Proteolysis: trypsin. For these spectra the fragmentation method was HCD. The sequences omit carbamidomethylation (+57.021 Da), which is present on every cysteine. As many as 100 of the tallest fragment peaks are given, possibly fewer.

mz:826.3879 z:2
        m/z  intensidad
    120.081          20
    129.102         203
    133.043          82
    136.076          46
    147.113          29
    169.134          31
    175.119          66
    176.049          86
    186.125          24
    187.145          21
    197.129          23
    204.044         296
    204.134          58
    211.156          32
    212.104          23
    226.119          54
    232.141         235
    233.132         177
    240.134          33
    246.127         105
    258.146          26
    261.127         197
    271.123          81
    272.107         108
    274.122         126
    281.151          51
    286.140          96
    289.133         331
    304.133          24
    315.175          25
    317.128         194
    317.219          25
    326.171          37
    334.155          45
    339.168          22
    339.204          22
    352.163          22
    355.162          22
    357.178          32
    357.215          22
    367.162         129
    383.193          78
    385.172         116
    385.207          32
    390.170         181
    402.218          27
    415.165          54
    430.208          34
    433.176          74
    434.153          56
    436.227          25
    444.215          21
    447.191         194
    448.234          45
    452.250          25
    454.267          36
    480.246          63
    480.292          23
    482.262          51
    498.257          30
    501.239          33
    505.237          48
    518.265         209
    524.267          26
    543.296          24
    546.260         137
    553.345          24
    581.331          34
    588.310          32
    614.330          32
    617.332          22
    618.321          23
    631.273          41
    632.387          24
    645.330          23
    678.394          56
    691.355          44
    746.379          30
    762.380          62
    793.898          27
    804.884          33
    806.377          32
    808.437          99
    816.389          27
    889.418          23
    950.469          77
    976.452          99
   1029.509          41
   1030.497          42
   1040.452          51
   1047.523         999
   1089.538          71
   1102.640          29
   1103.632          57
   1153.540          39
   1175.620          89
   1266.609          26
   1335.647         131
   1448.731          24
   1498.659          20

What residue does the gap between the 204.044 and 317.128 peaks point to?
The spacing comes out at 113.084. That corresponds to leucine or isoleucine (L/I), residue mass 113.084.

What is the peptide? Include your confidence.
[Carbamyl]-CICKPGFQLASDGR
Assignment confidence: very strong

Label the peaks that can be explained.
Imm-F (120.081) | Imm-C(cam) (133.043) | y1 (175.119) | a1 (176.049) | b1 (204.044) | y2 (232.141) | a2 (289.133) | b2 (317.128) | int. ICK (402.218) | int. PGFQ (430.208) | y5 (505.237) | y10 2+ (524.267) | int. PGFQL (543.296) | y11 2+ (588.310) | int. PGFQLA (614.330) | y6 (618.321) | y7 (746.379) | y9 (950.469) | y10-H2O (1029.509) | y10-NH3 (1030.497) | y10 (1047.523) | y11 (1175.620) | y12 (1335.647) | y13 (1448.731)

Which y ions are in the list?
y1, y2, y5, y6, y7, y9, y10, y11, y12 and y13.

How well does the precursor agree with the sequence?
A theoretical m/z of 826.3876 puts the error at +0.4 ppm.